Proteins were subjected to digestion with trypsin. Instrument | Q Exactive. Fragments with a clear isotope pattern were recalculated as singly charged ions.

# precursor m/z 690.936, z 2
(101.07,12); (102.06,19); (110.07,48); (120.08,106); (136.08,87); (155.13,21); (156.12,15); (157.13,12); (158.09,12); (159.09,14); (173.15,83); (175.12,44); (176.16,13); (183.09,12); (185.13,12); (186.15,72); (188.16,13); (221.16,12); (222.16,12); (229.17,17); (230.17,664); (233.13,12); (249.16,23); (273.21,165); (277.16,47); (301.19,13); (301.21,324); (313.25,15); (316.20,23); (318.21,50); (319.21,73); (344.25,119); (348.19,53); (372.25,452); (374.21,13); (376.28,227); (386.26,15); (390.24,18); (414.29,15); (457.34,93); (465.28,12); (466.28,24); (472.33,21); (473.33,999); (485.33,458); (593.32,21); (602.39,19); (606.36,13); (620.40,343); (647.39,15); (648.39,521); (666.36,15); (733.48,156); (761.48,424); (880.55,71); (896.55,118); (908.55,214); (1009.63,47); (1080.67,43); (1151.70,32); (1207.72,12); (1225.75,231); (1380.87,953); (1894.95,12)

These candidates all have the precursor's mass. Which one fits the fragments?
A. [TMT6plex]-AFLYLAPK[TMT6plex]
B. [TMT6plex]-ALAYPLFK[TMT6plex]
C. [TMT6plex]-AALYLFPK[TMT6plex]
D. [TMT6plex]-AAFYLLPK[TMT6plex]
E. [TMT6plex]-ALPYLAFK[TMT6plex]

C. For the b and y ions, the match counts are 5 for A, 8 for B, 13 for C, 7 for D and 4 for E.

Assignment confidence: 99%
Annotation: 120.08: imm(F), 136.08: imm(Y), 157.13: internal-AL-CO, 185.13: internal-AL, 230.17: tag ion, 249.16: internal-LY-CO, 273.21: a1, 277.16: internal-LY, 301.21: b1, 344.25: a2, 348.19: internal-ALY, 372.25: b2, 376.28: y1, 390.24: internal-LYL, 457.34: a3, 473.33: y2, 485.33: b3, 602.39: y3-H2O, 620.40: y3, 648.39: b4, 733.48: y4, 761.48: b5, 880.55: a6, 896.55: y5, 908.55: b6, 1009.63: y6, 1080.67: y7, 1380.87: precursor